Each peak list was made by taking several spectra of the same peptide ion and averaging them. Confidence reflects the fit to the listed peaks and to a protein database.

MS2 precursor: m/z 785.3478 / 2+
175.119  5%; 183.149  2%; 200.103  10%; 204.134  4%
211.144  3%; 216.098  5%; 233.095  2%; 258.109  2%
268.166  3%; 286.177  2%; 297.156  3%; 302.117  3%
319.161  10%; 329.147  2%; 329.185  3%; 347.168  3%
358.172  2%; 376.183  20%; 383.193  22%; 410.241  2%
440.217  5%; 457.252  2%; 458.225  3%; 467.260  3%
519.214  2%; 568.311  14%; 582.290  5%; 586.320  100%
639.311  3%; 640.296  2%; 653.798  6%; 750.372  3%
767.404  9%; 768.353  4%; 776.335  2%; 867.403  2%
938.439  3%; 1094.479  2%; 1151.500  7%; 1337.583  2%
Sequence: MTSVGSQ[Deamidated]DTTGPMTR [fairly high]
PTMs: deamidation on Q7
Monoisotopic mass: 1568.6811 Da
Order taken from the database: M1-T2, S3-V4, S6-T14
Assigned peaks: 1151.500 is y11 | 175.119 is y1 | 302.117 is b3-H2O | 776.335 is precursor-H2O++ | 1094.479 is y10 | 233.095 is b2

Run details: The material is from Escherichia coli. Peptide fragmentation: HCD.